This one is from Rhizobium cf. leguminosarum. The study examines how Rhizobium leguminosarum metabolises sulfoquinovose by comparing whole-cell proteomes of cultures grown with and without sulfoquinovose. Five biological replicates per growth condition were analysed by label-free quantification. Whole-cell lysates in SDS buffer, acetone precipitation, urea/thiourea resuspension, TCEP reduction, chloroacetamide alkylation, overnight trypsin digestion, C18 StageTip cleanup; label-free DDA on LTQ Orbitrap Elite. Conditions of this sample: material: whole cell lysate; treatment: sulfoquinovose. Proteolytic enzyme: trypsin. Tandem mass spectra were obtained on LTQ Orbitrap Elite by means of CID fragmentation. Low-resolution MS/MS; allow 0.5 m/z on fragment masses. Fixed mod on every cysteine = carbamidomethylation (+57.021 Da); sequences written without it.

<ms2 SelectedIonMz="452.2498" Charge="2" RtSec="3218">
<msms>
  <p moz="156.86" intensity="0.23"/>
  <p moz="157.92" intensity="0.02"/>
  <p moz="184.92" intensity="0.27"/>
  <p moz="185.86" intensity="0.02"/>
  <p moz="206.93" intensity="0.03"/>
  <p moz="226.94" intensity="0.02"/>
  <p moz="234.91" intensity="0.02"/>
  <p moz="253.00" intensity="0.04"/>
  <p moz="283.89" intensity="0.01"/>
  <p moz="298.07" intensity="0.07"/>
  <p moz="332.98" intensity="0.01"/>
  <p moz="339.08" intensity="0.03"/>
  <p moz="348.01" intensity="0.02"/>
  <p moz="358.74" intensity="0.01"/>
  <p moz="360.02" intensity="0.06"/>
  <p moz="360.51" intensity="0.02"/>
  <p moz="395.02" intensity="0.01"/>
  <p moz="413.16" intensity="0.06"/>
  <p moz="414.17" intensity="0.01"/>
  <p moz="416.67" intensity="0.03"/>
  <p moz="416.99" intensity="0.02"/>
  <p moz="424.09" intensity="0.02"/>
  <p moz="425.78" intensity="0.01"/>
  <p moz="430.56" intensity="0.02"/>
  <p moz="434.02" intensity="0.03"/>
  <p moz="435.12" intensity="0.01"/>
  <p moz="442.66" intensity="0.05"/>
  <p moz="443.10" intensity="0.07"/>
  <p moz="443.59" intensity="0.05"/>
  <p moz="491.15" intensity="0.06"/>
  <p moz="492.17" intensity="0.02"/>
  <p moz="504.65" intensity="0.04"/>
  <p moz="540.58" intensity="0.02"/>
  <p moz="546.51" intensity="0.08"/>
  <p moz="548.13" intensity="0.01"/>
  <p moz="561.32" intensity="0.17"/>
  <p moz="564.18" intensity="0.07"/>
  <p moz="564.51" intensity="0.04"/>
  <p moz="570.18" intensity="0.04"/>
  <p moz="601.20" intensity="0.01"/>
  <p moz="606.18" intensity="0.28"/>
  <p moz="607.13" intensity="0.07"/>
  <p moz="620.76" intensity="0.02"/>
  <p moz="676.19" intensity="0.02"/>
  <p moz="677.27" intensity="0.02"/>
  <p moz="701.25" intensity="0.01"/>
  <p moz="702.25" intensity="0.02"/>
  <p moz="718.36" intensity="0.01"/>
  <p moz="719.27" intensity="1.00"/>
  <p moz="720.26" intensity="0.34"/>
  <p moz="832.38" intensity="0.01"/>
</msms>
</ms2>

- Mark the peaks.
  434.02  y3
491.15  y4
606.18  y5
719.27  y6
360.02  y6^2
416.67  y7^2
184.92  b2
298.07  b3
413.16  b4
156.86  a2
443.10  precursor-H2O^2
414.17  b4 isotope
435.12  y3 isotope
492.17  y4 isotope
607.13  y5 isotope
720.26  y6 isotope

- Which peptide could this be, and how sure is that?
  1) ALLDGTWK - 99%

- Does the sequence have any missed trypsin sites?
  Zero missed sites.

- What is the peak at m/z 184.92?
  The peak at m/z 184.92 is b2: the first 2 residues (AL), charge 1+.

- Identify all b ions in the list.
  b2, b3 and b4.